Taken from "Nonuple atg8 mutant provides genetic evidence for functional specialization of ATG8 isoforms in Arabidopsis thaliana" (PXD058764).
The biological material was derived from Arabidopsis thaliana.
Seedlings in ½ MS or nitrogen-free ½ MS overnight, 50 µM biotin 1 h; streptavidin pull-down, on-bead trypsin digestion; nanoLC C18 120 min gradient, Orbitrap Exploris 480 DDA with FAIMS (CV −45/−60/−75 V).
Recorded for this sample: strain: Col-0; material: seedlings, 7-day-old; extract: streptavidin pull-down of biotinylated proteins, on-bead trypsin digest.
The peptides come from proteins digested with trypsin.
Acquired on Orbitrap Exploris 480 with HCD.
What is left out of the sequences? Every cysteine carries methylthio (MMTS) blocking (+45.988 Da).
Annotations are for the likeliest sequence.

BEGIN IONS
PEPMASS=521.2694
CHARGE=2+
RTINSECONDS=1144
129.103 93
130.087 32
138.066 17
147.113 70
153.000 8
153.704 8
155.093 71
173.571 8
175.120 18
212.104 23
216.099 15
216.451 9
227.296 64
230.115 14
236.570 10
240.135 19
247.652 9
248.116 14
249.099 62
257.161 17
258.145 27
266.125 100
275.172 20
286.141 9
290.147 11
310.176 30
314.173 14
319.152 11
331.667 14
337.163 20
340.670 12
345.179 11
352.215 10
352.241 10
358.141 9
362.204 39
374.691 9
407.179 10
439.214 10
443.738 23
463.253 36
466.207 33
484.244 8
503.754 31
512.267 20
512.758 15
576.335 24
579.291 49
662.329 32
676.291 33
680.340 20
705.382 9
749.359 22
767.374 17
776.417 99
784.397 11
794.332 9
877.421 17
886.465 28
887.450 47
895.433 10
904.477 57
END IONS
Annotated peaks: y1 +K = 147.113 | y2 +Q = 275.172 | y3 +S = 362.204 | y4 +T = 463.253 | y5 +L = 576.335 | y6 +E = 705.382 | y7 +A = 776.417 | y8 +Q = 904.477 | b2 +HQ = 266.125 | b3 +A = 337.163 | b4 +E = 466.207 | b5 +L = 579.291 | b5++ = 290.147 | b6 +T = 680.340 | b6++ = 340.670 | b7 +S = 767.374 | b8 +Q = 895.433 | y1-H2O = 129.103 | y1-NH3 = 130.087 | y2-H2O = 257.161 | y2-NH3 = 258.145 | y3-NH3 = 345.179 | y8-H2O = 886.465 | y8-NH3 = 887.450 | y8-H2O++ = 443.738 | b2-H2O = 248.116 | b2-NH3 = 249.099 | b3-H2O = 319.152 | b6-H2O = 662.329 | b6-H2O++ = 331.667 | b7-H2O = 749.359 | b8-H2O = 877.421 | b8-H2O++ = 439.214 | p-H2O++ = 512.267 | p-NH3++ = 512.758 | internal SQ = 216.099 | internal AEL = 314.173
Top candidate: HQAELTSQK (prob. 99%)
Mods: none; Formula: C43H72N14O16; Monoisotopic mass: 1040.5251 Da; Precursor error: -0.8 ppm; Explained intensity: 72%; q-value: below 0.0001; Order not fixed by the main ion series: none